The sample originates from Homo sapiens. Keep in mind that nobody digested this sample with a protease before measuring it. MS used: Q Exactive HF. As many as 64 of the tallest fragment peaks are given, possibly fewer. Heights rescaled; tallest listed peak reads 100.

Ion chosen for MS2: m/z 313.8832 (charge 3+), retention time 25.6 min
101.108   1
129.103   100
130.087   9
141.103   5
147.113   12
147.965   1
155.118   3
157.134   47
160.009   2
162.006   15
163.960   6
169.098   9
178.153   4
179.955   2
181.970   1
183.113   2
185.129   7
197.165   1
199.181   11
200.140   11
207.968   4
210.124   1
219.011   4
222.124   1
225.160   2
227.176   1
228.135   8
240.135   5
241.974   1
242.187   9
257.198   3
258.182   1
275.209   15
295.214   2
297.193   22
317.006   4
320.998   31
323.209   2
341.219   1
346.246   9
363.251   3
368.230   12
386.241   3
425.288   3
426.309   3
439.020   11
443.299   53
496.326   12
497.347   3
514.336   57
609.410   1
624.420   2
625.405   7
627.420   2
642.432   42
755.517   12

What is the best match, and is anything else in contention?
ALLKAPAKK [very strong, 99%]

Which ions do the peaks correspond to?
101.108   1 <imm(K)>
129.103   100 <y1-18>
130.087   9 <y1-17>
141.103   5 <internal-AP-28>
147.113   12 <y1>
147.965   1 <n/a>
155.118   3 <n/a>
157.134   47 <a2>
160.009   2 <n/a>
162.006   15 <n/a>
163.960   6 <n/a>
169.098   9 <internal-AP>
178.153   4 <n/a>
179.955   2 <n/a>
181.970   1 <n/a>
183.113   2 <n/a>
185.129   7 <b2>
197.165   1 <n/a>
199.181   11 <internal-LL-28>
200.140   11 <internal-KA>
207.968   4 <n/a>
210.124   1 <n/a>
219.011   4 <n/a>
222.124   1 <n/a>
225.160   2 <n/a>
227.176   1 <internal-LL>
228.135   8 <n/a>
240.135   5 <internal-APA>
241.974   1 <n/a>
242.187   9 <internal-LK>
257.198   3 <y2-18>
258.182   1 <y2-17>
275.209   15 <y2>
295.214   2 <n/a>
297.193   22 <internal-KAP>
317.006   4 <n/a>
320.998   31 <n/a>
323.209   2 <n/a>
341.219   1 <n/a>
346.246   9 <y3>
363.251   3 <n/a>
368.230   12 <internal-KAPA>
386.241   3 <n/a>
425.288   3 <y4-18>
426.309   3 <b4>
439.020   11 <n/a>
443.299   53 <y4>
496.326   12 <n/a>
497.347   3 <b5>
514.336   57 <y5>
609.410   1 <n/a>
624.420   2 <n/a>
625.405   7 <y6-17>
627.420   2 <n/a>
642.432   42 <y6>
755.517   12 <y7>

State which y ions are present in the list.
y1, y2, y3, y4, y5, y6 and y7.

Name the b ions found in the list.
b2, b4 and b5.

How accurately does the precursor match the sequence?
Calculation gives m/z 313.8832, hence an error of +0.1 ppm.

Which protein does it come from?
Leydig cell tumor 10 kDa protein homolog (C19orf53, Q9UNZ5), residues 78 to 86.